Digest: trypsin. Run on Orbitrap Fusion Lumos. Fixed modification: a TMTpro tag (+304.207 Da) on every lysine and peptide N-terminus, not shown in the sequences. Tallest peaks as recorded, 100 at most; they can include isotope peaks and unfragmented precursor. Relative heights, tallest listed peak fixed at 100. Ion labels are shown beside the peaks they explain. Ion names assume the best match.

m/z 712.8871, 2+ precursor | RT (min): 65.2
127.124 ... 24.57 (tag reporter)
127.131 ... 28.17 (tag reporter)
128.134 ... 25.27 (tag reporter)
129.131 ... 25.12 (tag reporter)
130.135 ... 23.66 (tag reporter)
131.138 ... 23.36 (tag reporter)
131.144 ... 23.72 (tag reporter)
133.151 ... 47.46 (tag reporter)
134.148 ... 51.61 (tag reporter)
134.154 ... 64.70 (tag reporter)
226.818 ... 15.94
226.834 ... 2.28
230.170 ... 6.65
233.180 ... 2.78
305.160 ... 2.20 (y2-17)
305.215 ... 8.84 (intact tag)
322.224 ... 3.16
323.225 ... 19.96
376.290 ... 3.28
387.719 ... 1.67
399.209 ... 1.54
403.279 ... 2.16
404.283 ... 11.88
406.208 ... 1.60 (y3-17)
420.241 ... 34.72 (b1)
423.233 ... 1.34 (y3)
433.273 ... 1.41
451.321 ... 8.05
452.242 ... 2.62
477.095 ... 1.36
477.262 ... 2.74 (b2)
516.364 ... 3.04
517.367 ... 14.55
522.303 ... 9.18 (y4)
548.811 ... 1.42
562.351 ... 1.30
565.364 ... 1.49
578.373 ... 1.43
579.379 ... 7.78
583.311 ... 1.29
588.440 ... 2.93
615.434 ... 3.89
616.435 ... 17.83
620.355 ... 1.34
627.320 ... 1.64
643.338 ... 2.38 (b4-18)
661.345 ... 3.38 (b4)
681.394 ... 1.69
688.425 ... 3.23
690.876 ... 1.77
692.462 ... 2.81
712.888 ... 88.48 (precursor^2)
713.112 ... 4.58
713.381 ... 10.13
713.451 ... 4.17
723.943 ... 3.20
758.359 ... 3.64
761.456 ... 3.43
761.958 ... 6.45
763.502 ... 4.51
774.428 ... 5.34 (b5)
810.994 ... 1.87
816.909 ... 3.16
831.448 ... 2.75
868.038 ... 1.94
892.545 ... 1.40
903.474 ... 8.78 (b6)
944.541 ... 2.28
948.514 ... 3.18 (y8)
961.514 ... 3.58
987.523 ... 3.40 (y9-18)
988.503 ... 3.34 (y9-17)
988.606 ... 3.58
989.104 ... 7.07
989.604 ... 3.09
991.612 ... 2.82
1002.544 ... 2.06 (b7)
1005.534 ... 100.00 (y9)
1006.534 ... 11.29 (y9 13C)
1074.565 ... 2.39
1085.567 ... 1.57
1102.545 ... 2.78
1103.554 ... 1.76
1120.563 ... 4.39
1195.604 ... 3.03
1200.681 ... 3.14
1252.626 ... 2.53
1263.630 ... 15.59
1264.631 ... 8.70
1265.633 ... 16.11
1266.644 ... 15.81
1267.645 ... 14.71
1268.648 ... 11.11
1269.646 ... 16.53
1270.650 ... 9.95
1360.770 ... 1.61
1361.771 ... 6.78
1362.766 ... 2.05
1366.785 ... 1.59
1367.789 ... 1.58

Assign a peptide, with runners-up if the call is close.
1. N(+0.98)GPSLEVTFR (99%)